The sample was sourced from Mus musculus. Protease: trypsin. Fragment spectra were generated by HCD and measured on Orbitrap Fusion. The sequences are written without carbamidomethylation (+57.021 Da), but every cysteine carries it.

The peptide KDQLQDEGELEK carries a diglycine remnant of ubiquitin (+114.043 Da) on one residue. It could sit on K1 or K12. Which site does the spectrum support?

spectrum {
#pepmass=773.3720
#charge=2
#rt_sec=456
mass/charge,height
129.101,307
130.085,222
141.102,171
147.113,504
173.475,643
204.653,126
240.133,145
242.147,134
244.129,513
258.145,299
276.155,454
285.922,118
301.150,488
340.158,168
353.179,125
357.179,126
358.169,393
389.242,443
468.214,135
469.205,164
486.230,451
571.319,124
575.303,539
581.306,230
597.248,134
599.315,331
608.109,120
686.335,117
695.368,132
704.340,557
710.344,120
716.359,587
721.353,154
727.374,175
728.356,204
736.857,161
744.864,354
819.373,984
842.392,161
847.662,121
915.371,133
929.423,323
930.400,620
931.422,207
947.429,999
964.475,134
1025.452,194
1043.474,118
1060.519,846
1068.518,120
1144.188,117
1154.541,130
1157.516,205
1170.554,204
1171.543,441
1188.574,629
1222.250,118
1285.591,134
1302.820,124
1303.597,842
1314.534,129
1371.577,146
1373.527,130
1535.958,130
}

The evidence from y(7) at 819.373, y(8) at 947.429 and y(9) at 1060.519 fits K1 and not K12. The modification sits at K1, so the peptide is K(gg)DQLQDEGELEK.

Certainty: 99%
Ion assignments: 147.11 -> y(1), 276.16 -> y(2), 389.24 -> y(3), 575.30 -> y(5), 704.34 -> y(6), 819.37 -> y(7), 947.43 -> y(8), 1060.52 -> y(9), 1188.57 -> y(10), 1303.60 -> y(11), 358.17 -> b(2), 486.23 -> b(3), 599.32 -> b(4), 727.37 -> b(5), 842.39 -> b(6), 1157.52 -> b(9), 129.10 -> y(1)-H2O, 130.09 -> y(1)-NH3, 258.15 -> y(2)-H2O, 686.34 -> y(6)-H2O, 929.42 -> y(8)-H2O, 930.40 -> y(8)-NH3, 1043.47 -> y(9)-NH3, 1170.55 -> y(10)-H2O, 1171.54 -> y(10)-NH3, 1285.59 -> y(11)-H2O, 340.16 -> b(2)-H2O, 468.21 -> b(3)-H2O, 469.21 -> b(3)-NH3, 581.31 -> b(4)-H2O, 710.34 -> b(5)-NH3, 571.32 -> a(4), 242.15 -> internal QL, 357.18 -> internal DQL